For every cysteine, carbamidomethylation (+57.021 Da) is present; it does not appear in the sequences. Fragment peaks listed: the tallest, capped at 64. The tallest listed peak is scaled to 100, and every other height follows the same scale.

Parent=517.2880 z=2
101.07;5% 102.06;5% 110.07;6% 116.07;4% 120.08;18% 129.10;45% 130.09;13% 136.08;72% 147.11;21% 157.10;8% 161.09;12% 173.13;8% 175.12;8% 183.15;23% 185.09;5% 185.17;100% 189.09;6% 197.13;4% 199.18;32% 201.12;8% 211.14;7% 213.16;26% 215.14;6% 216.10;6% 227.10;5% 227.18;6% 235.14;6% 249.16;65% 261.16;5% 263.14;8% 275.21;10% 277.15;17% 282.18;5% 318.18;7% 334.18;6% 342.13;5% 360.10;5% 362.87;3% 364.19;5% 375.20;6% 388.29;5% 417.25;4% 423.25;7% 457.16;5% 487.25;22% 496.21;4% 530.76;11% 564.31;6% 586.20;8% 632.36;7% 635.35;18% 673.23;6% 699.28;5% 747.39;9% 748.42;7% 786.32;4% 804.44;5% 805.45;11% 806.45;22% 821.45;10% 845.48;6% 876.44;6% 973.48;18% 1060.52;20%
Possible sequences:
- TSPIAFVGNK (confidence 99%)
Formula: C47H76N12O14 | Mass error: +1.0 ppm | Explained intensity: 20% | Bond coverage: 7 of 9 | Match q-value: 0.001 | From protein: Uncharacterized protein (H312_03282, A0A059EWT3) | Residues: 462-471
What each peak is: {"y1": 147.11, "y2": 261.16, "y3": 318.18, "y4": 417.25, "y5": 564.31, "y6": 635.35, "y8": 845.48, "y8++": 423.25, "b2": 189.09, "y1-H2O": 129.10, "y1-NH3": 130.09, "a2": 161.09, "immonium F": 120.08}

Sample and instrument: The sample was obtained from Anncaliia algerae. The sample: material: purified polar tubes from germinated spores; extract: 2.5% SDS extract. Digestion of the proteins employed trypsin. Fragmentation: HCD; instrument: Q Exactive HF.